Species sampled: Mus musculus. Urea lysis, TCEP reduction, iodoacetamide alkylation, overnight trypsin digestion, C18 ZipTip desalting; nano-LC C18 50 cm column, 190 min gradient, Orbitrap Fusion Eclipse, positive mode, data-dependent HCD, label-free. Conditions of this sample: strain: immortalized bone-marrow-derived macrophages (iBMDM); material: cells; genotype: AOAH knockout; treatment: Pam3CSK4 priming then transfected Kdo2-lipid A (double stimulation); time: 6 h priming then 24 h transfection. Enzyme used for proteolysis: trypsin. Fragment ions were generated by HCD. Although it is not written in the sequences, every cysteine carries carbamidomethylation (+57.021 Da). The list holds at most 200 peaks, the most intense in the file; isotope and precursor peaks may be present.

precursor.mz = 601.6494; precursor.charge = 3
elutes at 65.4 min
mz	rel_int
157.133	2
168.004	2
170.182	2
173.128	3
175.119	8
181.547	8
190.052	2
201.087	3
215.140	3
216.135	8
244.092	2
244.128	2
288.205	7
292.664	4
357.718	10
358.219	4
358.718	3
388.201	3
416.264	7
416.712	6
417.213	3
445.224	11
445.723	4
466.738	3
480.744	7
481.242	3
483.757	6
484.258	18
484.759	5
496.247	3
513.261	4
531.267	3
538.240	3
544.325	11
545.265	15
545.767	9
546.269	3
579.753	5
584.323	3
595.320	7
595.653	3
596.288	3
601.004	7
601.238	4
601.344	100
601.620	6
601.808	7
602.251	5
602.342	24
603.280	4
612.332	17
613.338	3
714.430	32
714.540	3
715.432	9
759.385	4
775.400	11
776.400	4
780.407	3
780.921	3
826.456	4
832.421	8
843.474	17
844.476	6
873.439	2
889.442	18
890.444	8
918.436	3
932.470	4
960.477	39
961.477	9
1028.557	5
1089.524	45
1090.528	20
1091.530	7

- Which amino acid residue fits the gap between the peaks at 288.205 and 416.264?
  Gap of 128.059 observed, consistent with residue mass 128.059 for glutamine (Q).

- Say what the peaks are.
  1089.52 b10, 960.48 b9, 714.43 y6, 1090.53 b10 isotope, 889.44 b8, 612.33 b5, 843.47 y7, 545.27 b10++, 445.22 b8++, 544.33 y4, 775.40 b6, 357.72 y6++, 961.48 b9 isotope, 715.43 y6 isotope, 545.77 b10++ isotope, 890.44 b8 isotope, 175.12 y1, 832.42 b7, 416.26 y3, 480.74 b9++, 1091.53 b10 2nd isotope, 288.21 y2, 844.48 y7 isotope, 416.71 b7++, 1028.56 y10, 292.66 y5-NH3++, 513.26 b4, 776.40 b6 isotope, 826.46 y7-NH3, 445.72 b8++ isotope, 358.22 y6++ isotope, 584.32 y5-NH3, 481.24 b9++ isotope, 546.27 b10++ 2nd isotope, 201.09 internal AE, 613.34 b5 isotope, 358.72 y6++ 2nd isotope, 417.21 b7++ isotope, 388.20 b6++

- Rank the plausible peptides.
  #1 RPCVVYGGAEIGQQIR (prob. 99%)

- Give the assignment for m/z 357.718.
  m/z 357.718 is labelled y6++, which refers to the last 6 residues (IGQQIR), charge 2+.

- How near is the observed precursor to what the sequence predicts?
  m/z calculated: 601.6492. Resulting error: +0.4 ppm.